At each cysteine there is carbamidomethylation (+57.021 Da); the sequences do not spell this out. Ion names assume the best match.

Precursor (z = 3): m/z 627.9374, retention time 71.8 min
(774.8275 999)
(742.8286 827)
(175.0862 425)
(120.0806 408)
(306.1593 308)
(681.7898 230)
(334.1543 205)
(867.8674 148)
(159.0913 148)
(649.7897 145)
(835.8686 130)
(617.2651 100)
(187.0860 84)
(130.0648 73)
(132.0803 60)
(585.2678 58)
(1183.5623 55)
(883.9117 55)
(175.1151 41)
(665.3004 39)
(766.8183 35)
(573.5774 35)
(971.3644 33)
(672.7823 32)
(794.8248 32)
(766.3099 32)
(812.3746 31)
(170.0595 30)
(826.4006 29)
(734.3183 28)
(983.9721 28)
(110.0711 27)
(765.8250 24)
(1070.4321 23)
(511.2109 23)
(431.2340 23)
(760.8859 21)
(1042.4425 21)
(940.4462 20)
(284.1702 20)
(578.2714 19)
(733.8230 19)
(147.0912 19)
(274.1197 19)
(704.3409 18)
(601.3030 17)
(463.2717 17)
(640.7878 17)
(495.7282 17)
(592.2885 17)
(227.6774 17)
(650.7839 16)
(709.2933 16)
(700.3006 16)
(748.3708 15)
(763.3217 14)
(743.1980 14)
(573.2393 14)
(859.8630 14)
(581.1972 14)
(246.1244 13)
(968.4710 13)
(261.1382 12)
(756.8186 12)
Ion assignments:
  774.8275 y12++
  742.8286 y12-CH4SO++
  120.0806 Imm-F
  306.1593 a2
  681.7898 y11++
  334.1543 b2
  867.8674 y13++
  159.0913 Imm-W
  649.7897 y11-CH4SO++
  835.8686 y13-CH4SO++
  617.2651 y10++
  585.2678 y10-CH4SO++
  665.3004 y5
  766.8183 y12-NH3++ iso1
  971.3644 b7
  672.7823 y11-H2O++
  766.3099 y12-NH3++
  812.3746 y6
  765.8250 y12-H2O++
  1070.4321 b8
  431.2340 y3
  1042.4425 a8
  578.2714 y4
  601.3030 y5-CH4SO
  748.3708 y6-CH4SO
  763.3217 b5
  581.1972 internal WENE[+21.9819]
  968.4710 y8
Top candidate: FWWENEGVFSM[+15.9949]QQR, carrying a sodium ion in place of a proton (+21.982 Da) at an undetermined site, 90%
From protein: Myeloperoxidase (MPO, P05164)
Protein positions: 678-691
Organism: Homo sapiens
Measured neutral mass: 1880.790 Da

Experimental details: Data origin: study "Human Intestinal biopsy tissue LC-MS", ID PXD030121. Sample from Homo sapiens. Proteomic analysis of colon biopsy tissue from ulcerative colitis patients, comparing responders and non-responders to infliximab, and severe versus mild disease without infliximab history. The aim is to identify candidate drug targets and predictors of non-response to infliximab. Sample conditions: material: colon biopsy tissue; clinical group: severe ulcerative colitis; treatment: none (no infliximab history). The sample was digested using trypsin. The measurements used Orbitrap Exploris 480 as the mass spectrometer and HCD for fragmentation.